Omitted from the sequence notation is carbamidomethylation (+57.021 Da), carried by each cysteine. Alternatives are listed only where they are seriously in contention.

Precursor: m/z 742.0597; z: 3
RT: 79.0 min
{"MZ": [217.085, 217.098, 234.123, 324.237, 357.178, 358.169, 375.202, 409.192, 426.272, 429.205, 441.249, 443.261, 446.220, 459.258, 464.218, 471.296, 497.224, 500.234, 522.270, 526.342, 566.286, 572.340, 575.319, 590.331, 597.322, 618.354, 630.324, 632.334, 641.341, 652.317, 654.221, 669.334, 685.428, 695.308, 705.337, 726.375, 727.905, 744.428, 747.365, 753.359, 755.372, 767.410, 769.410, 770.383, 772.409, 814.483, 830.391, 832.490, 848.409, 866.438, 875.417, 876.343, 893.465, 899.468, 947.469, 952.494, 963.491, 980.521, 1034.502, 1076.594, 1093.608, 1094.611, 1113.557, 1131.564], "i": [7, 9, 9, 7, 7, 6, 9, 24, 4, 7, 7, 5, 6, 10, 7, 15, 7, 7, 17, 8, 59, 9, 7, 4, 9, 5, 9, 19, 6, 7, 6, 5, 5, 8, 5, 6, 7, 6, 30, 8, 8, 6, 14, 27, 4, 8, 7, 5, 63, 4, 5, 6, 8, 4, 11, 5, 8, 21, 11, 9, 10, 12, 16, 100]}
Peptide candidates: {"NFFLFTPLLPSVTN[Deamidated]GTVEAR": "99%"}
Calculated mass: 2223.1576 Da
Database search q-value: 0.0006
Peak identities: 234.123 a2, 358.169 y3-NH3, 375.202 y3, 409.192 b3, 459.258 internal LFTP, 500.234 internal PSVTN[Deamidated], 522.270 b4, 566.286 y11++, 575.319 y5, 632.334 y6, 641.341 a5, 652.317 b5-NH3, 669.334 b5, 727.905 y14++, 747.365 y7, 753.359 b6-NH3, 769.410 y15-H2O++, 770.383 b6, 830.391 y8-H2O, 848.409 y8, 947.469 y9, 963.491 b8-NH3, 980.521 b8, 1034.502 y10, 1076.594 b9-NH3, 1093.608 b9, 1094.611 b9 M+1, 1113.557 y11-H2O, 1131.564 y11

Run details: The sample originates from Arabidopsis thaliana. Sample details: extract: IgG bead affinity purification, in-gel tryptic digest. Proteolytic enzyme: trypsin. Instrument for these spectra: maXis.